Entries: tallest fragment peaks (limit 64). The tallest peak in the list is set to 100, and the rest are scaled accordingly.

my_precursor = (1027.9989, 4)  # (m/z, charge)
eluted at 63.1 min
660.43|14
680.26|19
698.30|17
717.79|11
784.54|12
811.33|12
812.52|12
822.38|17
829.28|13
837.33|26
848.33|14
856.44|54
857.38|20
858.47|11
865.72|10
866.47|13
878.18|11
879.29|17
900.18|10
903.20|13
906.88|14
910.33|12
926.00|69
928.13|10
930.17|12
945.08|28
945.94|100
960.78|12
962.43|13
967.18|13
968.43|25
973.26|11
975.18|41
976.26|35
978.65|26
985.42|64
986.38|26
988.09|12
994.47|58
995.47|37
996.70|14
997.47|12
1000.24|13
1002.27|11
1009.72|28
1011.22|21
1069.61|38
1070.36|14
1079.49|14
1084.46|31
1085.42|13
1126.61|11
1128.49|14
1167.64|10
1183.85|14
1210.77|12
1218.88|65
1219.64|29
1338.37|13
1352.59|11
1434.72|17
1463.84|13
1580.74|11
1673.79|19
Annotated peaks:
| m/z | ion |
|---|---|
| 660.43 | y_6 |
| 680.26 | b_6-H2O |
| 698.30 | b_6 |
| 856.44 | y_8 |
| 857.38 | y_8+i |
| 866.47 | b_8 |
| 968.43 | y_9-NH3 |
| 973.26 | b_19²⁺ |
| 975.18 | y_18²⁺ |
| 985.42 | y_9 |
| 986.38 | y_9+i |
| 994.47 | b_9 |
| 995.47 | b_9+i |
| 1084.46 | y_10 |
| 1085.42 | y_10+i |
| 1126.61 | y_21²⁺ |
| 1218.88 | y_23²⁺ |
| 1338.37 | y_26²⁺ |
| 1434.72 | b_13 |
| 1463.84 | b_28²⁺ |
| 1673.79 | b_16 |
Interpretation: WASQPQPAQPSQQPAAPSSSEPEPLEAEVVEPVEAGQQK
Match confidence: high, 90%
Runners-up: nothing close
Molecular formula: C178H274N48O64 | Mass error: +0.1 ppm | Bond coverage: 13 of 38 | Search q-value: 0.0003 | Observed mass: 4107.966 Da | Residues the ladder does not order: W1-Q6, P7-A8, P10-Q13, P14-A16, P17-S18, S20-E21, P22-E28, P32-V33, E34-K39

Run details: The proteins were cleaved with trypsin. Frag. method: CID. Fragment tolerance: 0.5 m/z.